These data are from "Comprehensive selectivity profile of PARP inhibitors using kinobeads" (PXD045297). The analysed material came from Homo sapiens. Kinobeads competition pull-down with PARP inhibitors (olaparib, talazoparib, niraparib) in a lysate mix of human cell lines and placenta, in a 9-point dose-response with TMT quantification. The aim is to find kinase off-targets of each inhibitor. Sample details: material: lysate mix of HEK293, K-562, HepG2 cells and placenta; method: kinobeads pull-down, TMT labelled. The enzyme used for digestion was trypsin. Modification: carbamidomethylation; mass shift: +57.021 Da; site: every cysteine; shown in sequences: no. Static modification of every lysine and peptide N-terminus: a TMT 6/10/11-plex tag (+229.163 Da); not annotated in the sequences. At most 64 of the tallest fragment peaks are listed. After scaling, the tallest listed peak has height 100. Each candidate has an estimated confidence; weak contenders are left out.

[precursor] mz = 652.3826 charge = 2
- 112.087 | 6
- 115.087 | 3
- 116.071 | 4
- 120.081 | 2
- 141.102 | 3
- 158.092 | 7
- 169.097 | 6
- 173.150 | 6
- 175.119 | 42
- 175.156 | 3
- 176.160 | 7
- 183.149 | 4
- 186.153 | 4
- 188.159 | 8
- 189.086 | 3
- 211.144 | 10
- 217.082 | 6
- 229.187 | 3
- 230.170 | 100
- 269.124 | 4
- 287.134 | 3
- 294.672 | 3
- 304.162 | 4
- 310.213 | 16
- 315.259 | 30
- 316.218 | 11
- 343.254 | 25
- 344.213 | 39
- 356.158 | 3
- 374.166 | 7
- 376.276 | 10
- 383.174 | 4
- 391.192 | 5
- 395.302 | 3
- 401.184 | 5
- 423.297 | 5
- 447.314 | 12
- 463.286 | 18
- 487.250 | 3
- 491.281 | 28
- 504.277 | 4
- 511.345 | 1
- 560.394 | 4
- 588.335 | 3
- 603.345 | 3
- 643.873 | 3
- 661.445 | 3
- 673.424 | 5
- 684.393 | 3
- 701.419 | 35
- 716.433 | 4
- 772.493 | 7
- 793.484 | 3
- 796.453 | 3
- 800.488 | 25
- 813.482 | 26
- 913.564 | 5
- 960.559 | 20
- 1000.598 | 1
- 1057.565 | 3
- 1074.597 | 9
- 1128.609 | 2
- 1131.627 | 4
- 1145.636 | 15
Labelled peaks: y1 (175.12), y2 (304.16), y3 (391.19), y4 (504.28), y5 (603.35), y6 (716.43), y7 (813.48), y8 (960.56), b1 (344.21), b2 (491.28), b3 (588.34), b4 (701.42), b5 (800.49), b6 (913.56), b7 (1000.60), y1-NH3 (158.09), y2-NH3 (287.13), y3-NH3 (374.17), y4-NH3 (487.25), y7-NH3 (796.45), b4-NH3 (684.39), a1 (316.22), a2 (463.29), a4 (673.42), a5 (772.49), precursor-NH3++ (643.87), internal PL-CO (183.15), internal SE-CO (189.09), internal PL (211.14), internal SE (217.08), internal PLV (310.21), internal PLVI (423.30), imm. R-NH3 (112.09), imm. F (120.08), whole tag (230.17)
Proposed sequence: NFPLVISER 99%
PTMs: only the fixed ones; Chemical formula: C57[13C]4H99N14[15N]O16; Intensity explained: 71%; Backbone bonds with an ion: 8 of 8; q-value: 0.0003; Neutral mass: 1302.751 Da